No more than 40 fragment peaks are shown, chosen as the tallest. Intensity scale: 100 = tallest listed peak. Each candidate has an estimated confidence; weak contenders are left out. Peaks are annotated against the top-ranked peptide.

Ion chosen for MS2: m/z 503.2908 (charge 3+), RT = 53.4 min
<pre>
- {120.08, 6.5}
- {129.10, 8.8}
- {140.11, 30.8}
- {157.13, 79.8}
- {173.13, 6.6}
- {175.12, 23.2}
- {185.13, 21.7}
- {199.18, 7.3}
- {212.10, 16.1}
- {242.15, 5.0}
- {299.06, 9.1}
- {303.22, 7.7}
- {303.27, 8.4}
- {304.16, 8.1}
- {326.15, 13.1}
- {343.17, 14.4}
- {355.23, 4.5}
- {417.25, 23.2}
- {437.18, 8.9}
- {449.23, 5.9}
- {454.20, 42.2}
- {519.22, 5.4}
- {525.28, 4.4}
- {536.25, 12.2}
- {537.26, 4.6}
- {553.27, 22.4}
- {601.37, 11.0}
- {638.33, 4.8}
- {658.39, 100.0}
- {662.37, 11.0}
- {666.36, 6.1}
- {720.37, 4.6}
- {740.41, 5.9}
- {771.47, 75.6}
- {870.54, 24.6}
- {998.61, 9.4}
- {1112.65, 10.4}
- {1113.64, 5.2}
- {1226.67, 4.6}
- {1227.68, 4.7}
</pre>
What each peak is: y1 (175.12), y2 (304.16), y3 (417.25), y4 (601.37), y5 (658.39), y6 (771.47), y7 (870.54), y8 (998.61), y9 (1112.65), y10 (1226.67), y11(2+) (662.37), b2 (185.13), b6 (638.33), b7-NH3 (720.37), a2 (157.13), internal PN (212.10), internal GK(+56.03) (242.15), internal PNN (326.15), internal LGK(+56.03) (355.23), internal PNNQ (454.20), internal PNNQV (553.27), internal PNNQVL (666.36), y10 isotope (1227.68)
Peptide: AIPNNQVLGK(+56.03)IER
Confidence: 90%
Runners-up: none
Elemental formula: C66H114N20O20; Calculated monoisotopic mass: 1506.8518 Da; Error: -0.8 ppm; Matched intensity: 78%; Protein: Endothelial differentiation-related factor 1 (EDF1, O60869); Protein positions: 114-126; Protein's organism: Homo sapiens; Precursor neutral mass: 1506.851 Da; Stretches of unproven order: A1-I2

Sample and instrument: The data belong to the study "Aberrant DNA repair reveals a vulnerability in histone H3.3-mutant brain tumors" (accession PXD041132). The sample was taken from Homo sapiens. Sample details: strain: U2OS; material: cells (histone gel bands from total extract). Peptides were generated by digestion with trypsin. The mass spectrometer used was Q Exactive HF, with HCD as the fragmentation method.